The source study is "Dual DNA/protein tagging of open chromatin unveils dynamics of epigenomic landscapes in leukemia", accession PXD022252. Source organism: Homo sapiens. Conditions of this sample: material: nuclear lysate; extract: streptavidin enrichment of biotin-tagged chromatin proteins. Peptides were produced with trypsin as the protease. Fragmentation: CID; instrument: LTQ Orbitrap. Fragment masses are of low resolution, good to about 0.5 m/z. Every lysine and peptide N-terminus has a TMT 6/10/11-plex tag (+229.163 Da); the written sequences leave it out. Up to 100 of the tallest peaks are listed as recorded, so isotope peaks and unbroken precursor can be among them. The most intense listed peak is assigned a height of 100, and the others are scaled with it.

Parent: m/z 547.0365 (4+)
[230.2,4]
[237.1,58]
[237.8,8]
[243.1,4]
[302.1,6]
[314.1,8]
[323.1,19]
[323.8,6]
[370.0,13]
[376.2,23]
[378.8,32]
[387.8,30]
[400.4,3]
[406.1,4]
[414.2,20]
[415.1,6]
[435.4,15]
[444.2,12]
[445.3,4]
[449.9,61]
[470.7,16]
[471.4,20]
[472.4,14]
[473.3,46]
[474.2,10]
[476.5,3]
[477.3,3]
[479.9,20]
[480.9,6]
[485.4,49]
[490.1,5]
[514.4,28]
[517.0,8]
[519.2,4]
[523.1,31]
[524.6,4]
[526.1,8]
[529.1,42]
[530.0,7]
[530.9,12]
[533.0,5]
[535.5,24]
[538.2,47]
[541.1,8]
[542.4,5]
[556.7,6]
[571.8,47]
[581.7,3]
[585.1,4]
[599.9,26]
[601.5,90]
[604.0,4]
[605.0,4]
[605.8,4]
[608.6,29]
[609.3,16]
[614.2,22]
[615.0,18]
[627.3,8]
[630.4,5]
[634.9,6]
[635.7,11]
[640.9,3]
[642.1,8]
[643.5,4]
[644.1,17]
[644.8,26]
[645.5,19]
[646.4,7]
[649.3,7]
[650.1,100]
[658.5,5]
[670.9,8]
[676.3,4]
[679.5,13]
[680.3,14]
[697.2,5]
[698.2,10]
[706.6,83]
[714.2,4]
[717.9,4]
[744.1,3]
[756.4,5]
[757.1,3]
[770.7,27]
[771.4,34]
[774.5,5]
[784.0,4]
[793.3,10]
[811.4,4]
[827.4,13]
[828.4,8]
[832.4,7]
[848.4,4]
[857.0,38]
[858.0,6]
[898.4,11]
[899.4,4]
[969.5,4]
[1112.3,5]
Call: ELEPEAAEEALEN[+0.9840]GPK - confident, 98%
Matched intensity: 42% | Cleavages seen: 11 of 15 | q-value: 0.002 | From protein: Golgi resident protein GCP60 (ACBD3, Q9H3P7) | Protein's organism: Homo sapiens | Neutral mass: 2184.117 Da
Fragment assignments: y4++ = 323.1, y1 = 376.2, y5++ = 387.8, a2 or y6++ = 444.2, y2 = 473.3, y2 M+1 = 474.2, y7++ = 479.9, y8-H2O++ = 535.5, b3 = 601.5, y9++ = 608.6, b9++ = 614.2, y4-H2O = 627.3, y10++ = 644.8, y4 = 645.5, y4 M+1 = 646.4, b10++ = 650.1, b4-H2O or y11++ = 680.3, b4 = 698.2, b11++ = 706.6, y5-H2O = 756.4, y5 = 774.5, y13++ = 793.3, b5 = 827.4, b14++ = 857.0, b6 = 898.4, b6 M+1 = 899.4, b7 = 969.5